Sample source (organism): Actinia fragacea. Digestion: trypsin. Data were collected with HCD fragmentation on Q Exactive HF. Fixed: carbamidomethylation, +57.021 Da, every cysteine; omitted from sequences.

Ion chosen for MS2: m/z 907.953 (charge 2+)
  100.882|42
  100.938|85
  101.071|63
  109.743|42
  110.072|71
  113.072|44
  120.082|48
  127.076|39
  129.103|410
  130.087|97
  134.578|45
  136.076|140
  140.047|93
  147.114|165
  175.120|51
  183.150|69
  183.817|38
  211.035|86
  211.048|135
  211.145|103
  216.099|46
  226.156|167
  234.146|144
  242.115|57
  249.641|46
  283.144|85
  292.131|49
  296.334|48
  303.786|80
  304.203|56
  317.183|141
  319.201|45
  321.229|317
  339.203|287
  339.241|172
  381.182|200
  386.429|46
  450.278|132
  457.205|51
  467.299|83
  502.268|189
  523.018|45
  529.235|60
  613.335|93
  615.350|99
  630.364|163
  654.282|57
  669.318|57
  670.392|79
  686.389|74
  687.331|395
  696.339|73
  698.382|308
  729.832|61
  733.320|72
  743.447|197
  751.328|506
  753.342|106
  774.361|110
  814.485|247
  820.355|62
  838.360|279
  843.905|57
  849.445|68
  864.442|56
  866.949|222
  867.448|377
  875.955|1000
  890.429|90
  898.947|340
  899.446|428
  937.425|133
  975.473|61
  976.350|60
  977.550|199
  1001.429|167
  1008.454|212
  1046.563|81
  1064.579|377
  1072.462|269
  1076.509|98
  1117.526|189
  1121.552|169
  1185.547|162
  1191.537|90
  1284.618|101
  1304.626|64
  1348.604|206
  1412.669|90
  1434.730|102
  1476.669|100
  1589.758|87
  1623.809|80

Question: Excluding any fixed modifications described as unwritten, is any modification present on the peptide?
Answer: Yes, the peptide is modified: deamidation on Q13 and oxidation on M14.

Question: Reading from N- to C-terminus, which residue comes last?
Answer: Lysine (K).

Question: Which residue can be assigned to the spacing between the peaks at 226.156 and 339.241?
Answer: The residue mass of leucine or isoleucine (L/I) is 113.084, which matches the gap of 113.085.

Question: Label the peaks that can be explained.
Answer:
- 147.114: y1 +K
- 234.146: y2 +S
- 381.182: y3 +M[Oxidation]
- 654.282: y6 +GSQ[Deamidated]
- 751.328: y7 +P
- 838.360: y8 +S
- 1001.429: y9 +Y
- 1072.462: y10 +A
- 1185.547: y11 +L
- 1348.604: y12 +Y
- 1476.669: y13 +Q
- 1589.758: y14 +I
- 843.905: y15 2+ +P
- 226.156: b2 +KP
- 339.241: b3 +I
- 467.299: b4 +Q
- 630.364: b5 +Y
- 743.447: b6 +L
- 814.485: b7 +A
- 977.550: b8 +Y
- 1064.579: b9 +S
- 1434.730: b13
- 129.103: y1-H2O
- 130.087: y1-NH3
- 317.183: y3-CH4SO
- 687.331: y7-CH4SO
- 733.320: y7-H2O
- 774.361: y8-CH4SO
- 820.355: y8-H2O
- 937.425: y9-CH4SO
- 1121.552: y11-CH4SO
- 1284.618: y12-CH4SO
- 1412.669: y13-CH4SO
- 729.832: y13-H2O 2+
- 321.229: b3-H2O
- 450.278: b4-NH3
- 613.335: b5-NH3
- 1046.563: b9-H2O
- 875.955: p-CH4SO 2+
- 898.947: p-H2O 2+
- 899.446: p-NH3 2+
- 183.150: internal PI-CO
- 211.145: internal PI
- 242.115: internal SPG
- 292.131: internal QY
- 339.203: internal PIQ
- 502.268: internal PIQY
- 615.350: internal PIQYL
- 686.389: internal PIQYLA
- 101.071: Q immonium
- 136.076: Y immonium

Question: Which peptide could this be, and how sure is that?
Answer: KPIQYLAYSPGSQ[Deamidated]M[Oxidation]SK
ID confidence: 0.95

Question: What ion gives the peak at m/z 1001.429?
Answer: Ion: y9. m/z: 1001.429. Corresponds to the last 9 residues (YSPGSQMSK), charge 1+.